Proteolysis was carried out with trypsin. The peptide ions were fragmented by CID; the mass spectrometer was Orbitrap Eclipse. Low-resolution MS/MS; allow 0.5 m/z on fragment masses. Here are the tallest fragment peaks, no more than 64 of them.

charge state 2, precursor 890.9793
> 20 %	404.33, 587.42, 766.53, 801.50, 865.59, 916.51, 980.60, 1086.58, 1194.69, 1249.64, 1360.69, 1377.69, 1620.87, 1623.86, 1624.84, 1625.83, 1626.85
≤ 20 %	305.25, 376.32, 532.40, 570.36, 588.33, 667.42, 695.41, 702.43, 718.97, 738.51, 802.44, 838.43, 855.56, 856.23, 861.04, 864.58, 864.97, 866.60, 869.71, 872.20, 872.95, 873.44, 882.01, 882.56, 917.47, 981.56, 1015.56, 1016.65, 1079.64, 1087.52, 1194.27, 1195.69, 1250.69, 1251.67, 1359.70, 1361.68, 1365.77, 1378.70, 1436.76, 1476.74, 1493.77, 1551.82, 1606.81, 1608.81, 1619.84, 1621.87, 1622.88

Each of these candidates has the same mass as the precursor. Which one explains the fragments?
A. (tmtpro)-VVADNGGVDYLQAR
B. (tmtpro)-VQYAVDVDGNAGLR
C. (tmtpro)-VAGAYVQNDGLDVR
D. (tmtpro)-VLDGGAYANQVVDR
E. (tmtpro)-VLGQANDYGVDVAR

B, sequence (tmtpro)-VQYAVDVDGNAGLR.

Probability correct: 99%
Labelled peaks:
y6 587.42
y7 702.43
y8 801.50
y9 916.51
y10 1015.56
y11 1086.58
y12 1249.64
y13 1377.69
b1 404.33
b2 532.40
b3 695.41
b4 766.53
b5 865.59
b6 980.60
b7 1079.64
b8 1194.69
b9 1251.67
b10 1365.77
b11 1436.76
b12 1493.77
b13 1606.81
y6-NH3 570.36
y13-H2O 1359.70
y13-NH3 1360.69
b12-NH3 1476.74
a1 376.32
a3 667.42
a4 738.51
prec-H2O²⁺ 882.01
y6 13C 588.33
y8 13C 802.44
b5 13C 866.60
y9 13C 917.47
b6 13C 981.56
y10 13C 1016.65
y11 13C 1087.52
b8 13C 1195.69
y12 13C 1250.69
y13-NH3 13C 1361.68
y13 13C 1378.70